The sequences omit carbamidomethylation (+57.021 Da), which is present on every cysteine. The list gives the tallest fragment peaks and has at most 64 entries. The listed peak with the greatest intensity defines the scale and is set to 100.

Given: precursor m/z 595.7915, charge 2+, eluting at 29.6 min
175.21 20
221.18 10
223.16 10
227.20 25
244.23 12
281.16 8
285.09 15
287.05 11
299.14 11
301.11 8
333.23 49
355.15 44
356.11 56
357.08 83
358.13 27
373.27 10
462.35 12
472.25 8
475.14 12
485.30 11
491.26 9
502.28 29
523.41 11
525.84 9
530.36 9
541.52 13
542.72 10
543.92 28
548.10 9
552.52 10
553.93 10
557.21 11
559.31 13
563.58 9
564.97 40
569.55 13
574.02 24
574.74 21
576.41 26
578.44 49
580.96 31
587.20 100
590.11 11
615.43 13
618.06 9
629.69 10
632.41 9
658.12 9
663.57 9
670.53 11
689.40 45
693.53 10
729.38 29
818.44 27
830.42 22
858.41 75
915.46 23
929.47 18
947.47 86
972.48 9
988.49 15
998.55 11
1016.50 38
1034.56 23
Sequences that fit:
1) SREELNEGTR (99%)
Formula: C46H79N17O20
Precursor mass error: -0.2 ppm
Matched intensity: 50%
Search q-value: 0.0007
Protein: Trimeric intracellular cation channel type A (TMEM38A, A0A6J0SKH7)
Location: 284-293
Measured neutral mass: 1189.568 Da
Order not shown by the fragments: none
Fragment annotation: y1 = 175.21, b2-NH3 = 227.20, b2 = 244.23, y3 = 333.23, b3-H2O = 355.15, b3 = 373.27, y4 = 462.35, b4-NH3 = 485.30, b4 = 502.28, y9^2+ = 552.52, y5-NH3 = 559.31, y5 = 576.41, precursor-H2O^2+ = 587.20, b5 = 615.43, y6 = 689.40, b6 = 729.38, y7 = 818.44, b7 = 858.41, b8 = 915.46, y8-H2O = 929.47, y8 = 947.47, b9-H2O = 998.55, b9 = 1016.50

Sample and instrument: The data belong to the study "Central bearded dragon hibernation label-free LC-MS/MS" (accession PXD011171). Organism of origin: Pogona vitticeps. Digestion of the proteins employed trypsin. The mass spectrometer was Orbitrap Fusion Lumos. Fragment masses are of low resolution, good to about 0.5 m/z.